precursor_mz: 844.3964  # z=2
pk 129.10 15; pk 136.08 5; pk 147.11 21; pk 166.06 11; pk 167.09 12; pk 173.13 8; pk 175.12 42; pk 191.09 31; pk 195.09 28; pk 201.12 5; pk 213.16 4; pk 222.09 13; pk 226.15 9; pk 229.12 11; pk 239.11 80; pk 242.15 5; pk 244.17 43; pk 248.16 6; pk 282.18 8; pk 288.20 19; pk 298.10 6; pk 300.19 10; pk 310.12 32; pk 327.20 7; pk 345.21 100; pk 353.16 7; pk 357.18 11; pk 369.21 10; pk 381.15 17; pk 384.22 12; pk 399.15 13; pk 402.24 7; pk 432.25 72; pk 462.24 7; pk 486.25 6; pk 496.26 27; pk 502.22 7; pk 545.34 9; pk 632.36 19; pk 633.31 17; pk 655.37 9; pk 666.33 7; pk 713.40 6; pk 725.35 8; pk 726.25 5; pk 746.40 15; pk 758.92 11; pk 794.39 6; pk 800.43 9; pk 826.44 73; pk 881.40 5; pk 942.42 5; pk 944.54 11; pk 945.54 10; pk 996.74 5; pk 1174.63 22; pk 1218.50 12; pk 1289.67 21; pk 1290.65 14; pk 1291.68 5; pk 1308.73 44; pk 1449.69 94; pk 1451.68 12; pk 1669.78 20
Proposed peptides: {"THC(+57.02)DTEVVLHGYTR": 0.99}
Modified residues: carbamidomethylation on C3; Chemical formula: C71H110N22O24S; Bond coverage: 8 of 13; Source protein: asparagine synthase (glutamine-hydrolyzing) (asnO2, A0ABY3YU25); Species: Streptomyces rimosus; Precursor neutral mass: 1686.778 Da; Order not fixed by the main ion series: T1-H2, T5-E6, G11-T13
Peaks accounted for: 1449.69 -> y12 | 239.11 -> b2 | 175.12 -> y1 | 496.26 -> y4 | 1174.63 -> y10 | 1289.67 -> y11 | 633.31 -> y5 | 746.40 -> y6 | 399.15 -> b3 | 944.54 -> y8 | 725.35 -> y12++ | 136.08 -> imm Y | 726.25 -> b6-H2O | 942.42 -> b8

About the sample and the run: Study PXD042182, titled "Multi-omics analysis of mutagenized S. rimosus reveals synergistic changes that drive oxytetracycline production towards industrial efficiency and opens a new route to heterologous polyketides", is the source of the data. Origin (species): Streptomyces rimosus subsp. rimosus. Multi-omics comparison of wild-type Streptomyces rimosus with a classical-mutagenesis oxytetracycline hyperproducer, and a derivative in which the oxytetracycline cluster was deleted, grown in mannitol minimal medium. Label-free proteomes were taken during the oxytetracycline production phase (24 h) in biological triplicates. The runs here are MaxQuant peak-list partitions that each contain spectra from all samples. Conditions of this sample: material: cells. Digestion protease: trypsin. Instrument used: Q Exactive HF. The peak lists were processed by MaxQuant, which moves fragments of known charge to their 1+ m/z.